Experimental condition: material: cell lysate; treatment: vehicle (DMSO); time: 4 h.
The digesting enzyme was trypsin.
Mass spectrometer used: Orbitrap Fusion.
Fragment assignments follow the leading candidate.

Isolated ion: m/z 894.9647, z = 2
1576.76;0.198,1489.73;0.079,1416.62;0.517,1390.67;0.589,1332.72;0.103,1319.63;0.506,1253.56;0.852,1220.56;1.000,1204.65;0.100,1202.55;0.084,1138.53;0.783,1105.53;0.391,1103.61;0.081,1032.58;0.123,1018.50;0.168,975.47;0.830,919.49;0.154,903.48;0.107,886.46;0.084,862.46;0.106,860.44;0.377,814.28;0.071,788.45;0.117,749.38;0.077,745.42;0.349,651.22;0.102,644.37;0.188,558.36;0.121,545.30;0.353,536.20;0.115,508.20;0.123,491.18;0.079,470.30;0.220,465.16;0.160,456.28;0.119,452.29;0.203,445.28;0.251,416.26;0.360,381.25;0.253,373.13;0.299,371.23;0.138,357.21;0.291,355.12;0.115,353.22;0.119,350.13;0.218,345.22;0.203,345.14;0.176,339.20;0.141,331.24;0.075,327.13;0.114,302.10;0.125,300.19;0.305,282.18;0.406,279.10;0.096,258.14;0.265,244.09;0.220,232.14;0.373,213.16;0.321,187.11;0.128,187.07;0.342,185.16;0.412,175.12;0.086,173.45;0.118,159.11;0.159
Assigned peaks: a2 (185.16), b2 (213.16), SVA internal (258.14), b3-H2O (282.18), b3 (300.19), y3 (331.24), VSVA internal (357.21), b4-H2O (381.25), y4 (445.28), b5-H2O (452.29), b5 (470.30), y5 (558.36), y7 (788.45), b9 (886.46), y8 (903.48), y9 (1018.50), y10 (1105.53), y11-H2O (1202.55), y11 (1220.56), y12 (1319.63), y13 (1390.67), y14 (1489.73), y15 (1576.76)
Putative peptide: IVSVAVDSDDTEINALK [firm, 99%]
Elemental formula: C76H129N19O30; Intensity explained: 41%; Cleavages seen: 12 of 16; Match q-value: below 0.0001; Observed mass: 1787.915 Da; Order not fixed by the main ion series: I1-V2, T11-E12, A15-K17
Probably co-isolated: ADGEYDYDDTVEALGR/2 at m/z 894.88, with y1 (175.12), b2 (187.07), y2 (232.14), b3 (244.09), y3 (345.22), b4 (373.13), y4 (416.26), b5 (536.20), y5 (545.30), y6 (644.37), b6 (651.22), y7 (745.42), y8 (860.44), y9 (975.47), y10 (1138.53), y11 (1253.56), y12 (1416.62)